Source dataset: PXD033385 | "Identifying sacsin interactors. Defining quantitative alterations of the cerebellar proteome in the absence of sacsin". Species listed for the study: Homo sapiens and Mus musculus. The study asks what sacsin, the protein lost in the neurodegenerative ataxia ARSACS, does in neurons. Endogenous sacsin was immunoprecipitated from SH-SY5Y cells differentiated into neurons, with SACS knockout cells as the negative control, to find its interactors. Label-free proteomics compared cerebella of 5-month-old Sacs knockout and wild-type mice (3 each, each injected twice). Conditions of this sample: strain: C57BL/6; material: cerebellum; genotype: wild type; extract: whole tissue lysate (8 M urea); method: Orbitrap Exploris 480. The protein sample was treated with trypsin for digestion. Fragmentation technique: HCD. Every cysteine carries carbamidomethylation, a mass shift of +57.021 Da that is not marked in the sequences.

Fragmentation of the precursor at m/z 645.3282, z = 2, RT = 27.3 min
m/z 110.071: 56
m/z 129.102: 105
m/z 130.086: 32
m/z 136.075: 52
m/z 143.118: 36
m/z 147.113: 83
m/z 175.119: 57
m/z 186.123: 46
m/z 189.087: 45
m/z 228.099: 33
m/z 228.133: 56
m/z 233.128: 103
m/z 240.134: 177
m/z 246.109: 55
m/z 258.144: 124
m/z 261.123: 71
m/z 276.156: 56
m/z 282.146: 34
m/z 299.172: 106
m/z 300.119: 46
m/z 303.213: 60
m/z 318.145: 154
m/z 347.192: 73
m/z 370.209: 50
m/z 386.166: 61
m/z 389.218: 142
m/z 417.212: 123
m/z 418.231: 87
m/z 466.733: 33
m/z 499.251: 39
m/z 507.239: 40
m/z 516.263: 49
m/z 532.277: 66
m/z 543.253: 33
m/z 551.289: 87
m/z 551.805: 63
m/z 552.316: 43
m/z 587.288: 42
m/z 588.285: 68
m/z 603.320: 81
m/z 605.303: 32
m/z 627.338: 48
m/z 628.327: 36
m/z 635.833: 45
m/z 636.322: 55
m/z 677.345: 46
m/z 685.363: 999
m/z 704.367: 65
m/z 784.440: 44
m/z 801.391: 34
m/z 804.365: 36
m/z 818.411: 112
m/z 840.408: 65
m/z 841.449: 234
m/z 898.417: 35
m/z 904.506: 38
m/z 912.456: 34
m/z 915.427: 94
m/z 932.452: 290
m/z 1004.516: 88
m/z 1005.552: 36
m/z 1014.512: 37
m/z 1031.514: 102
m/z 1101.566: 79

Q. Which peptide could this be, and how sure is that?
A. TSPYGVPGSPATR - firm

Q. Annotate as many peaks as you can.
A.
- 175.119: y1
- 685.363: y7
- 841.449: y9
- 1004.516: y10
- 1101.566: y11
- 551.289: y11^2
- 189.087: b2
- 587.288: b6-H2O
- 258.144: a3
- 636.322: parent-H2O^2
- 318.145: int. PYG
- 417.212: int. PYGV
- 136.075: Y immonium

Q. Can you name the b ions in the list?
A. b2.

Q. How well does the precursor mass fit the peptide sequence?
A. Error in ppm: +0.5 (calculated m/z 645.3279).